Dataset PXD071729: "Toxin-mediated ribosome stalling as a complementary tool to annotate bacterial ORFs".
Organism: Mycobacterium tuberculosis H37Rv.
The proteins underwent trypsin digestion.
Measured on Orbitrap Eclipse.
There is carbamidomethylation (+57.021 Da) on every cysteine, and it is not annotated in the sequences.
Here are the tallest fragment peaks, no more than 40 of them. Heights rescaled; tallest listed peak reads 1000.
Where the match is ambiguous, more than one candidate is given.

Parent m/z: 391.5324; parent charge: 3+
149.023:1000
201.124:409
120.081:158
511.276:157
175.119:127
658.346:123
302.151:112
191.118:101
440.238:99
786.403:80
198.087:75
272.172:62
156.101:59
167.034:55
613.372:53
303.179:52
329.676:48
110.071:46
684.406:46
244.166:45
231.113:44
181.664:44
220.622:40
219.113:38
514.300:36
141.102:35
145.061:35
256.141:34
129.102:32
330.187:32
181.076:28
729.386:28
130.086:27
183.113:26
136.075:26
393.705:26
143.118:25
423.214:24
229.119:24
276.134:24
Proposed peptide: DIASGAFAHQR
How sure: very strong
PTMs: none | Cleavages seen: 8 of 10 | Protein: Peptide synthetase MbtE (Peptide synthase) (mbtE, I6Y0L1) | Position in protein: 295-305 | Protein's organism: Mycobacterium tuberculosis | Neutral mass: 1171.575 Da | Order taken from the database: D1-I2, A3-S4
Labelled peaks: imm H (110.071), imm F (120.081), internal-SG (145.061), y1 (175.119), internal-AF-CO (191.118), a2 (201.124), internal-AF (219.113), y3++ (220.622), b2 (229.119), y4++ (256.141), internal-GAF (276.134), y2 (303.179), y5++ (329.676), y7++ (393.705), y3-NH3 (423.214), y3 (440.238), y4 (511.276), y5 (658.346), y6 (729.386), y7 (786.403)